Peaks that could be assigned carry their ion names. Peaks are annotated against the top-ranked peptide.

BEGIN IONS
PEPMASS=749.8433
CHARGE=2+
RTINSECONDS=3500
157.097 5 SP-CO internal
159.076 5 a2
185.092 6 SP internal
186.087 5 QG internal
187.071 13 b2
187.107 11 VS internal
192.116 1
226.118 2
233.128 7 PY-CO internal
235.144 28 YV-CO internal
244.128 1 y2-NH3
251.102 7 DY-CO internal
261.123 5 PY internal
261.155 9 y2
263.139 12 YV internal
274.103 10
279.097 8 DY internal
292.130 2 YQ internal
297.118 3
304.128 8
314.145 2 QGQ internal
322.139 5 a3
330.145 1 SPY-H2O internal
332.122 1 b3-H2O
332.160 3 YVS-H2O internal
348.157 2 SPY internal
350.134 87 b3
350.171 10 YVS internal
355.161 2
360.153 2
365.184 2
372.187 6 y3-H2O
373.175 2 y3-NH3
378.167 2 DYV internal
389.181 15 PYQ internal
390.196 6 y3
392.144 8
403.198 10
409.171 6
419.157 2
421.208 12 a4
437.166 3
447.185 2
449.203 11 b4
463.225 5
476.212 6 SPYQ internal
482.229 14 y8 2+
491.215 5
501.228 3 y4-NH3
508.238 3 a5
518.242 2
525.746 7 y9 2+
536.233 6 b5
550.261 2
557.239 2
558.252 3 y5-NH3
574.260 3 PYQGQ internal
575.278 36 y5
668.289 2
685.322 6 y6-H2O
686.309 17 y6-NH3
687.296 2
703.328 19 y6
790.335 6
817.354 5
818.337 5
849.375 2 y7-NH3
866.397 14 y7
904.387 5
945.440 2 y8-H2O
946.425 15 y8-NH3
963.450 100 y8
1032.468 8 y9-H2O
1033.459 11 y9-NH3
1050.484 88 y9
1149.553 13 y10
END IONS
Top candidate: ADYVSPYQGQENK
Confidence: secure, 99%
Formula: C65H95N17O24 | Calculated mass: 1497.6736 Da | Mass error: -1.0 ppm | Protein match: ATP-dependent RNA helicase RhlE (rhlE, Q9I689) | Residues: 499-511 | Organism: Pseudomonas aeruginosa | Residues whose order the peaks leave open: A1-D2, G9-Q10, N12-K13

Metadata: The sample was taken from Pseudomonas aeruginosa PAO1. The sample: material: cells; medium: M9 minimal medium; time: 16 h (mid-log phase). Peptides were produced with trypsin as the protease. The instrument used was Q Exactive.